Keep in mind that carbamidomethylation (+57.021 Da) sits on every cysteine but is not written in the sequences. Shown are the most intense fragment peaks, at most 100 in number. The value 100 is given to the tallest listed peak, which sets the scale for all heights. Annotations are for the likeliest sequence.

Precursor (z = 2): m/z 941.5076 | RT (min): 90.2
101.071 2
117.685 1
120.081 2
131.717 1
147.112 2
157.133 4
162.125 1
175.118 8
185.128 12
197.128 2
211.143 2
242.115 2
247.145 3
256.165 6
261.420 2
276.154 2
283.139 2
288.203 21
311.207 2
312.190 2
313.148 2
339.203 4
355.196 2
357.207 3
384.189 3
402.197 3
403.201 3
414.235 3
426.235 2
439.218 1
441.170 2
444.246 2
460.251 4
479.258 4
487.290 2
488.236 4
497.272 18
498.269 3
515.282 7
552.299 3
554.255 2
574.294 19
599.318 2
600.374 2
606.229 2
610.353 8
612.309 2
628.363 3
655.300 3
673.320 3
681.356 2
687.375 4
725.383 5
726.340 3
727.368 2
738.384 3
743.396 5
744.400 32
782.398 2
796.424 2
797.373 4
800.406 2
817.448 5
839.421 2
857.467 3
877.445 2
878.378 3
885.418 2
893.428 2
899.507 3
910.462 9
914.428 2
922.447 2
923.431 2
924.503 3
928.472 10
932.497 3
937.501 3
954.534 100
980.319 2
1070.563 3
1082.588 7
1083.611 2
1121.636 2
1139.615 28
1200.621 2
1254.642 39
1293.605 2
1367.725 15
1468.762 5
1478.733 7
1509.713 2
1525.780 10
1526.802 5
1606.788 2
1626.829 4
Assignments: y1 +R at 175.118 | y2 +I at 288.203 | y4 +GD at 460.251 | y5 +N at 574.294 | y6 +I at 687.375 | y7 +G at 744.400 | y9 +PI at 954.534 | y10 +Q at 1082.588 | y11 +G at 1139.615 | y12 +D at 1254.642 | y13 +I at 1367.725 | y14 +T at 1468.762 | y15 +G at 1525.780 | y16 +T at 1626.829 | b2 +IA at 185.128 | b3 +A at 256.165 | b4 +T at 357.207 | b5 +G at 414.235 | b6 +T at 515.282 | b7 +I at 628.363 | b8 +D at 743.396 | b9 +G at 800.406 | b10 +Q at 928.472 | y7-17 at 727.368 | y9-17 at 937.501 | b4-18 at 339.203 | b6-18 at 497.272 | b7-18 at 610.353 | b8-18 at 725.383 | b9-18 at 782.398 | b10-18 at 910.462 | a2 at 157.133 | a6 at 487.290 | a7 at 600.374 | parent-18^2 at 932.497 | internal PI at 211.143 | internal GQP at 283.139 | imm. Q at 101.071
Peptide candidates:
1. IAATGTIDGQPIGINGDIR	confident
Monoisotopic mass: 1880.9956 Da
Error: +2.7 ppm
Explained intensity: 74%
Cleavages seen: 15 of 18
Observed mass: 1881.001 Da
Order taken from the database: I1-A2, P11-I12, G16-D17

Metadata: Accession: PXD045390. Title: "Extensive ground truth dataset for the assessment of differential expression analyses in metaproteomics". Peptides were produced with trypsin as the protease. Setup: Orbitrap Exploris 480, HCD.